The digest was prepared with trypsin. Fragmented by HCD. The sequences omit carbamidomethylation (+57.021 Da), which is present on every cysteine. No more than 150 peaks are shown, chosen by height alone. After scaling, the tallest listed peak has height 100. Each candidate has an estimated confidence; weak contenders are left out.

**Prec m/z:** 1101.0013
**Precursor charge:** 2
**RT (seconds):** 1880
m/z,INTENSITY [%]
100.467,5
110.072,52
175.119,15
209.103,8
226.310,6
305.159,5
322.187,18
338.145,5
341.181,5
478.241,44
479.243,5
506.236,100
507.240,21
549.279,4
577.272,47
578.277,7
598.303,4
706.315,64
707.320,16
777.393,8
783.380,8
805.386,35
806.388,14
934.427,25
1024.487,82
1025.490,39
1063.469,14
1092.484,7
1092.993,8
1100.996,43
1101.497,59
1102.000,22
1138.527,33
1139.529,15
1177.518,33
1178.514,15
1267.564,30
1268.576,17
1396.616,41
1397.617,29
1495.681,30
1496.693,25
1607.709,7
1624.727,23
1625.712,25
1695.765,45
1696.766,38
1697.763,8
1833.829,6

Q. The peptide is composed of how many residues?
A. Length: 20 residues.

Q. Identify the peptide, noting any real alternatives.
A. [Gln->pyro-Glu]-QGTVHAEVEENPGSGQFEFR - almost certain

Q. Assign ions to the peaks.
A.
b5	506.236
y9	1024.487
b7	706.315
prec^2 M+1	1101.497
H immonium	110.072
b6	577.272
y15	1695.765
a5	478.241
prec^2	1100.996
y12	1396.616
y9 M+1	1025.490
y15 M+1	1696.766
b8	805.386
y10	1138.527
b11	1177.518
y11	1267.564
y13	1495.681
y12 M+1	1397.617
b9	934.427
y13 M+1	1496.693
y14	1624.727
prec^2 M+2	1102.000
b5 M+1	507.240
y2	322.187
y11 M+1	1268.576
b7 M+1	707.320
b11 M+1	1178.514
y10 M+1	1139.529
y1	175.119
b10	1063.469
b8 M+1	806.388
a8	777.393
y6	783.380
internal HA	209.103
y15 M+2	1697.763
prec-NH3^2 M+1	1092.993
b6 M+1	578.277
y14-NH3	1607.709
prec-NH3^2	1092.484
internal HAE	338.145
a5 M+1	479.243
y2-NH3	305.159
y4	598.303
a6	549.279